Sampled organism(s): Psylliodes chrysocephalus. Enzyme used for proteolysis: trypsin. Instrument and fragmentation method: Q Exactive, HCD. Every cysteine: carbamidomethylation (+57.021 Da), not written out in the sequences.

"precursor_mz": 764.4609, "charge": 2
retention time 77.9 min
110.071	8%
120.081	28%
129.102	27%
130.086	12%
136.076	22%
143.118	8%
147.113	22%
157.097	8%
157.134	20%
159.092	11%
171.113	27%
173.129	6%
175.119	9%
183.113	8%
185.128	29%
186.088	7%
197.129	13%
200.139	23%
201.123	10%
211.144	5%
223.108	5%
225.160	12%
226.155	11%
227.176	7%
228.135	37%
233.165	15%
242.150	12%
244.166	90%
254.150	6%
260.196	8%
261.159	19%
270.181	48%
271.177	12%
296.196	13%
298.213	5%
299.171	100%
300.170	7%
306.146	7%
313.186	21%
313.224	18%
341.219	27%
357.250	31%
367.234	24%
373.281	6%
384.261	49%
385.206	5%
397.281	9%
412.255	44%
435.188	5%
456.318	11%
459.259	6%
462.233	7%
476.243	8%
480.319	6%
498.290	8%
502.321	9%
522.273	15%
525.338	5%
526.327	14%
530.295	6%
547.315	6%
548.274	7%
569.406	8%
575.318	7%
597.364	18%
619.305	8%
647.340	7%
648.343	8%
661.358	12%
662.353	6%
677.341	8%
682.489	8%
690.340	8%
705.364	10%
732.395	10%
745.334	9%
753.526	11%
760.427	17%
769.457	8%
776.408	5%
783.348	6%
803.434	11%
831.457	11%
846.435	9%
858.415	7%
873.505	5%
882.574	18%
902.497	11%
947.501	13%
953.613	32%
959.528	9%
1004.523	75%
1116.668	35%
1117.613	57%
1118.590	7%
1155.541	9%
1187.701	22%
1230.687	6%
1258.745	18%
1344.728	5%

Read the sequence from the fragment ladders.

Neutral precursor mass: 1526.907 Da, from m/z 764.4609 at charge 2+.

Starting from water plus a proton (19.018), the y series reads from the C-terminus:
y1 147.113: +128.095 = K
y2 244.166: +97.053 = P
y3 357.250: +113.084 = L/I
y4 456.318: +99.068 = V
y5 569.406: +113.088 = L/I
y6 682.489: +113.083 = L/I
y7 753.526: +71.037 = A
y8 882.574: +129.048 = E
y9 953.613: +71.039 = A
y10 1116.668: +163.055 = Y
y11 1187.701: +71.033 = A
y12 1258.745: +71.044 = A
From the last y ion to the whole peptide (MH+): 269.17 = tentatively L/I + R, order unknown

We read the b series from the N-terminus, starting from a proton (1.007):
b2 171.113: +170.106 = tentatively A + V, or G + L/I, order unknown
b3 270.181: +99.068 = V
b4 341.219: +71.038 = A
b5 412.255: +71.036 = A
b6 575.318: +163.063 = Y
b? 846.435: +271.117 = tentatively D + R, order unknown
b? 959.528: +113.093 = L/I

The steps fix <170.106>VAAYAEALLVLPK, where a mass stands for residues that they leave open. Mass does not tell L from I, so L stands for either.

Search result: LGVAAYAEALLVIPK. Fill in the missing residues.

LG accounts for the 170.106 gap (calc. 170.106).
Peptide mass: 1526.907 Da (calculated).

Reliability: 0.99
Ion assignments:
y1-H2O 129.102
y1-NH3 130.086
Y immonium 136.076
a2 143.118
y1 147.113
b2 171.113
y2-H2O 226.155
int GVA 228.135
int VAA 242.150
y2 244.166
b3 270.181
int ALL 298.213
int GVAA 299.171
int AAY 306.146
a4 313.224
b4 341.219
y3 357.250
a5 384.261
int AEAL 385.206
int ALLV 397.281
b5 412.255
int AYAE 435.188
y4 456.318
y5 569.406
b6 575.318
y6 682.489
y7 753.526
b9 846.435
y8 882.574
y9 953.613
b10 959.528
y10 1116.668
y11 1187.701
y12 1258.745